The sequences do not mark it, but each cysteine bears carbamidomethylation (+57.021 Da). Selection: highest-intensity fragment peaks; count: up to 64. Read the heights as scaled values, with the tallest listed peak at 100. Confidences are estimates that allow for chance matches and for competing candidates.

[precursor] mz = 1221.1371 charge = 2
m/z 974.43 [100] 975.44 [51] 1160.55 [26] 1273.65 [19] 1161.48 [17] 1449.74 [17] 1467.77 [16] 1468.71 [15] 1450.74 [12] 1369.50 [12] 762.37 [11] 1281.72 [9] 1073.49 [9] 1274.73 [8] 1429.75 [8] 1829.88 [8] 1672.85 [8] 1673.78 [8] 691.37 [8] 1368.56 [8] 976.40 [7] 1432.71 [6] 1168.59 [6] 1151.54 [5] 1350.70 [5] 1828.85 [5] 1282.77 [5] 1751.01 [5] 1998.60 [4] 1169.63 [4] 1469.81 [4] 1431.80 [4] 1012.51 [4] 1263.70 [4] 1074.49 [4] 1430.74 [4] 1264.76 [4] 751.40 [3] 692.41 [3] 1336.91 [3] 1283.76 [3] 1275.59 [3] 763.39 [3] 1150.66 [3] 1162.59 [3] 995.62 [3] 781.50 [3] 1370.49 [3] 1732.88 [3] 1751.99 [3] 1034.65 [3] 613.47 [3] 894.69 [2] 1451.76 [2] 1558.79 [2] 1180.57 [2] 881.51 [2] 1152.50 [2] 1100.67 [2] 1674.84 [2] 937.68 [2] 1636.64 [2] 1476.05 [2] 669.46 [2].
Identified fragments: {"y9": 974.43, "y9 13C": 975.44, "y11": 1160.55, "y12": 1273.65, "y11 13C": 1161.48, "b15-H2O": 1449.74, "b15": 1467.77, "b15 13C": 1468.71, "y7": 762.37, "b13": 1281.72, "y10": 1073.49, "y12 13C": 1274.73, "y14": 1429.75, "b19-H2O": 1829.88, "y16": 1672.85, "y16 13C": 1673.78, "y6": 691.37, "b12": 1168.59, "b12-NH3": 1151.54, "b14-H2O": 1350.70, "y18": 1828.85, "b13 13C": 1282.77, "b18": 1751.01, "b12 13C": 1169.63, "b10": 1012.51, "b13-H2O": 1263.70, "y10 13C": 1074.49, "y14 13C": 1430.74, "b8-H2O": 751.40, "y6 13C": 692.41, "y7 13C": 763.39, "b12-H2O": 1150.66, "b10-NH3": 995.62, "b18-H2O": 1732.88, "b18 13C": 1751.99, "b6": 613.47, "y15": 1558.79, "b12-NH3 13C": 1152.50}
Rank 1: LETGLVGVNEGVISVPDAPFGGWK
Confidence: fairly confident, 90%
Mods: none
Elemental formula: C112H173N27O34
Theoretical neutral mass: 2440.2638 Da
Bond coverage: 10 of 23
Order not shown by the fragments: L1-V6, G7-V8, G11-V12, P16-D17, P19-K24

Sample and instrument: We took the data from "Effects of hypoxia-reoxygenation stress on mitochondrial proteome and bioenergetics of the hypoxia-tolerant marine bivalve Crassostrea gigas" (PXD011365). Organism of origin: Magallana gigas. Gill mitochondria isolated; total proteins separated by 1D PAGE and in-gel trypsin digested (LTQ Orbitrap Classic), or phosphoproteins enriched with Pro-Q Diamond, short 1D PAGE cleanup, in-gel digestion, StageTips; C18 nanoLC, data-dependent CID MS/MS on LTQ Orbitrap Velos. Conditions of this sample: material: gill mitochondria; extract: phosphoprotein-enriched mitochondrial proteins. Digestion was done with trypsin. Low-resolution MS/MS; allow 0.5 m/z on fragment masses.